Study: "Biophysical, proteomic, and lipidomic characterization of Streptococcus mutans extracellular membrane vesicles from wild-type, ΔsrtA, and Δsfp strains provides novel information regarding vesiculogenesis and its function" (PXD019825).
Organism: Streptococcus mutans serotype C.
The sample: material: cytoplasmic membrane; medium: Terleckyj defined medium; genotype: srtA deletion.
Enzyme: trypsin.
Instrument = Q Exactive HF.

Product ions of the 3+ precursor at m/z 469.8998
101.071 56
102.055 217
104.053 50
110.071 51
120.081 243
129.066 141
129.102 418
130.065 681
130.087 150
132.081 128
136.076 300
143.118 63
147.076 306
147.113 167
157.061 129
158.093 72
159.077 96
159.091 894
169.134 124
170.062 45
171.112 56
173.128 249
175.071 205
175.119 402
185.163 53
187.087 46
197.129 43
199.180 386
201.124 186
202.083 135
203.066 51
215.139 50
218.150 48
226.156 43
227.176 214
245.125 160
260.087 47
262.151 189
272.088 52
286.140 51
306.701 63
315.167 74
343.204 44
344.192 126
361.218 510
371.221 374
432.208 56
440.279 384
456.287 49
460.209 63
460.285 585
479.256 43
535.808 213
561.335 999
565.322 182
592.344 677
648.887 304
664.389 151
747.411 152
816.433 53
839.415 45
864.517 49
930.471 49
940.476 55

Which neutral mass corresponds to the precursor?
Using (m/z − 1.00728) × 3, the mass is 1406.678 Da.

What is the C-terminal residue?
Arginine [R].

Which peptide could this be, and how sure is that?
1) SSDGLNSWTVVSR 0.99

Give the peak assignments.
int(GL-CO) (143.118); a2 (147.076); b2-H2O (157.061); y1-NH3 (158.093); imm W (159.091); int(GL) (171.112); int(TV-CO) (173.128); b2 (175.071); y1 (175.119); int(TV) (201.124); int(NS) (202.083); int(SD) (203.066); y2-NH3 (245.125); int(SDG) (260.087); y2 (262.151); b3-H2O (272.088); int(DGL) (286.140); int(LNS) (315.167); y3-H2O (343.204); y3-NH3 (344.192); y3 (361.218); y4 (460.285); y5 (561.335); y6 (747.411); y7-H2O (816.433); y8-H2O (930.471)

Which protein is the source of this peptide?
DUF4391 domain-containing protein (IGS65_002690, A0AAX1K4G0), residues 361 to 373.

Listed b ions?
b2.